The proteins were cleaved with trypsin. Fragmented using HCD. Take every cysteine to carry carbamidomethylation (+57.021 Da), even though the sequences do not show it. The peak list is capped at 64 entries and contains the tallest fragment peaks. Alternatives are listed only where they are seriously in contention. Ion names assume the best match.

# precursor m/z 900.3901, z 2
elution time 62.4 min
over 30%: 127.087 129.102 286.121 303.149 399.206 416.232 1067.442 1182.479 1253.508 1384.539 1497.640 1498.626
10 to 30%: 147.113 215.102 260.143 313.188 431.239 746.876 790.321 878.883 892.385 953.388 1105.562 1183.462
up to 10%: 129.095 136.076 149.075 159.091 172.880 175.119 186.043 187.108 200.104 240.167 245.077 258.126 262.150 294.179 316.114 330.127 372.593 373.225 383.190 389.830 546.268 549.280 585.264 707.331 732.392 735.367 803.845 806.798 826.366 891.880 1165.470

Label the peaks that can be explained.
303.149 [b(2)] | 416.232 [b(3)] | 1253.508 [y(10)] | 1384.539 [y(11)] | 1497.640 [y(12)] | 286.121 [b(2)-17] | 399.206 [b(3)-17] | 129.102 [y(1)-18] | 1182.479 [y(9)] | 1067.442 [y(8)] | 431.239 [y(3)] | 892.385 [parent-17^2+ 13C] | 147.113 [y(1)] | 294.179 [y(2)] | 546.268 [y(4)] | 136.076 [immonium Y] | 891.880 [parent-17^2+] | 245.077 [internal ED] | 373.225 [internal KLM]

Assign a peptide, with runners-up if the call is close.
1. (+43.01)-MKLMADNYEDDHFK [near certain]

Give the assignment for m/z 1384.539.
m/z 1384.539 = y(11); the last 11 residues (MADNYEDDHFK), charge 1+.

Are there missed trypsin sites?
n = 1; after K2.

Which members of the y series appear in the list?
y1, y2, y3, y4, y8, y9, y10, y11 and y12.